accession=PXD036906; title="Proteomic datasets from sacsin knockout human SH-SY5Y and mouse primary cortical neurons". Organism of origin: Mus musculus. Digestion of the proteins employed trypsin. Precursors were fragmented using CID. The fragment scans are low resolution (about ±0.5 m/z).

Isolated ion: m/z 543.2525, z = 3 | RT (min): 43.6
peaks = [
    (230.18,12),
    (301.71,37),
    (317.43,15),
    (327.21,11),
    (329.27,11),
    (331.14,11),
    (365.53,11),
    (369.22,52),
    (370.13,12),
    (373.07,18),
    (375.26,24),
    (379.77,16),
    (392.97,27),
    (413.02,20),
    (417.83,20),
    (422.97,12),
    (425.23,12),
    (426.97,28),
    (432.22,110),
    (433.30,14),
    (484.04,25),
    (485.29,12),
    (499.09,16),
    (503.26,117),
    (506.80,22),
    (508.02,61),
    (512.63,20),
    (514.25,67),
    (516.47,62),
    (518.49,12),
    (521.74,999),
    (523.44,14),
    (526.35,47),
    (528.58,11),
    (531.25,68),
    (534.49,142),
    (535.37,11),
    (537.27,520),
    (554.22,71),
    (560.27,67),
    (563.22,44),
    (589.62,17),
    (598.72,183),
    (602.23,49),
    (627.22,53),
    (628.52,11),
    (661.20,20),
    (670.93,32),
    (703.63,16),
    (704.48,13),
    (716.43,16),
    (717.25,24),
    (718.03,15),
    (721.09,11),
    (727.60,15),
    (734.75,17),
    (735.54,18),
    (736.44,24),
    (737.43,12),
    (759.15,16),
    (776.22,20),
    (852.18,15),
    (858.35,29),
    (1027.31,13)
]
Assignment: (tmt)-DSSDSMDTGAGSIR
Assignment confidence: very high, 99%
Other candidates: none in contention
PTMs: a TMT 6/10/11-plex tag on the N-terminus | Formula: C60[13C]4H107N18[15N]O28S | Protein: ATPase inhibitor, mitochondrial (Atp5if1, O35143) | Position in protein: 28-41 | Peptide ends: one end was not made by the enzyme | Stretches of unproven order: D1-T8, A10-G11, I13-R14
Peak annotations: 375.26 = y3+, 503.26 = y5+, 560.27 = y6+, 534.49 = b8++, 563.22 = b9++, 627.22 = b11++, 670.93 = b12++, 554.22 = b9-H2O++, 432.22 = y4+ or b2+, 598.72 = y12++ or b10++, 537.27 = precursor-H2O+++